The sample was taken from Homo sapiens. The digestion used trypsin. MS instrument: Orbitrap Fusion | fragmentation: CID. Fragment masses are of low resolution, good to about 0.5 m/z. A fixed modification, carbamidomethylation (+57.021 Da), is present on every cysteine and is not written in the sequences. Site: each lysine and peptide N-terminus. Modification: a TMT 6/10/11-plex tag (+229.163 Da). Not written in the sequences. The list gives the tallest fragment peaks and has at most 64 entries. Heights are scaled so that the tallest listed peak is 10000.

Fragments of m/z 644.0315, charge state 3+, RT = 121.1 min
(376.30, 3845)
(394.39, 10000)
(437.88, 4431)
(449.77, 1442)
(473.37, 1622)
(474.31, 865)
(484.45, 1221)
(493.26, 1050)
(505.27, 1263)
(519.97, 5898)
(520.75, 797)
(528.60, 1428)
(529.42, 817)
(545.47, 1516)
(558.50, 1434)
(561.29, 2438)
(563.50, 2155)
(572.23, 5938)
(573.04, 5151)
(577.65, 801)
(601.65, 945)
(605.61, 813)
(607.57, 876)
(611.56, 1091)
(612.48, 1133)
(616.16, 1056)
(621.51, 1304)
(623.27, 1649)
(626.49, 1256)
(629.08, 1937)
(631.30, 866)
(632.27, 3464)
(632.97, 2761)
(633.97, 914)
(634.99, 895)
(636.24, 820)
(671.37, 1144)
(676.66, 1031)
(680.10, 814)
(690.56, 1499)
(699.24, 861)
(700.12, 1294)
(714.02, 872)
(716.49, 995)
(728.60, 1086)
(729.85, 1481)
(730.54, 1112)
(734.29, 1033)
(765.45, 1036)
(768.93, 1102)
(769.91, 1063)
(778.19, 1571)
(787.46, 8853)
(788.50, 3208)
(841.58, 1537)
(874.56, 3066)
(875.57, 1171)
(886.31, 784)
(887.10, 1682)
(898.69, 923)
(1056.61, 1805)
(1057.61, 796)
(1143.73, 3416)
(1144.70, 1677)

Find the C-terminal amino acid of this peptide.
Lysine, K.

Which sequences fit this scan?
VVGWGLGSASPEGQK, probability 99%

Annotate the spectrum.
* 376.30 = y1
* 394.39 = y5++
* 437.88 = y6++
* 449.77 = b7++
* 473.37 = y7++
* 484.45 = b8-H2O++
* 493.26 = b8++
* 519.97 = b9-H2O++
* 545.47 = y9++
* 561.29 = y3
* 563.50 = b10-H2O++
* 572.23 = b10++
* 671.37 = b4
* 690.56 = y4
* 714.02 = b13++
* 778.19 = b14++
* 787.46 = y5
* 788.50 = y5 13C
* 841.58 = b6
* 874.56 = y6
* 875.57 = y6 13C
* 1056.61 = b9
* 1057.61 = b9 13C
* 1143.73 = b10
* 1144.70 = b10 13C

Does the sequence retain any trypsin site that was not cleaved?
Missed sites: 0.

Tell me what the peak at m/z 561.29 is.
For m/z 561.29, the assignment is y3: the last 3 residues (GQK), charge 1+.

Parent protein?
Cancer/testis antigen 2 (CTAG2, O75638), residues 150 to 164.

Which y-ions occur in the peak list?
y1, y3, y4, y5, y6, y7 and y9.